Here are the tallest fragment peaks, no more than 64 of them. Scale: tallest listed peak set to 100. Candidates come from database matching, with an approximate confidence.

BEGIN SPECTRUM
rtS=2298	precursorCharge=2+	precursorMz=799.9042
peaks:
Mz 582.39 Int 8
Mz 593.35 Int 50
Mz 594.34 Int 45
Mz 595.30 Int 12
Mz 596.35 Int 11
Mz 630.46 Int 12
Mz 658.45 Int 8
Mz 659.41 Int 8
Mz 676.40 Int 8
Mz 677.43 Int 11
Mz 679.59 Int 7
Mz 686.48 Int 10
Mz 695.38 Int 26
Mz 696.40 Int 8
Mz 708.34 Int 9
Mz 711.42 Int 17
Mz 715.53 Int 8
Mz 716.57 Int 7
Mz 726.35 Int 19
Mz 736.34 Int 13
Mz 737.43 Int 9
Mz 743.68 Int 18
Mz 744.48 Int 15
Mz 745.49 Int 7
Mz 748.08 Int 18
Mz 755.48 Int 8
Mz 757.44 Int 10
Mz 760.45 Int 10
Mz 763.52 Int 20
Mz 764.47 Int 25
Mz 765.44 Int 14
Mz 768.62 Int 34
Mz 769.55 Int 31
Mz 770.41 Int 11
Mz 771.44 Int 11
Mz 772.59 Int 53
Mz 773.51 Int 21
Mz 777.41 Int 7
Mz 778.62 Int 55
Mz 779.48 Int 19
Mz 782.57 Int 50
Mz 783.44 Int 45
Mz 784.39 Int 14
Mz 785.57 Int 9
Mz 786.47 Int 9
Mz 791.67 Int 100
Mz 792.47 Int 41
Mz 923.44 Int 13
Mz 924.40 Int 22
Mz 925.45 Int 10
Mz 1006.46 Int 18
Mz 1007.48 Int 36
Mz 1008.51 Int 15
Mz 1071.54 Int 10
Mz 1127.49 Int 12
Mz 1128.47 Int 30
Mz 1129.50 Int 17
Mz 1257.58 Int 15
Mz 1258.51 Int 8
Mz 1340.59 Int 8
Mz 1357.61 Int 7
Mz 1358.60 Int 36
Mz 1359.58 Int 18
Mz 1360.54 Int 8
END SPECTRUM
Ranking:
  LKTEGFC(cam)GLPSFSR (almost certain)
Theoretical neutral mass: 1597.7923 Da | Backbone bonds with an ion: 6 of 13 | Precursor neutral mass: 1597.794 Da | Order not shown by the fragments: T3-E4, G5-F6, G8-L9, P10-R14
Peaks accounted for:
593.35 y5
658.45 b6-H2O
676.40 b6
679.59 y12²⁺
743.68 y13²⁺
763.52 y7
923.44 y8
1006.46 b9
1127.49 y10
1340.59 y12-NH3
1357.61 y12

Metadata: Conditions of this sample: run type: standard; material: synthetic tryptic peptide pool. The instrument in this experiment was Orbitrap Fusion ETD; ions were fragmented by CID. Fragments were measured at unit resolution, so match them within 0.5 m/z. The peptides are synthetic standards.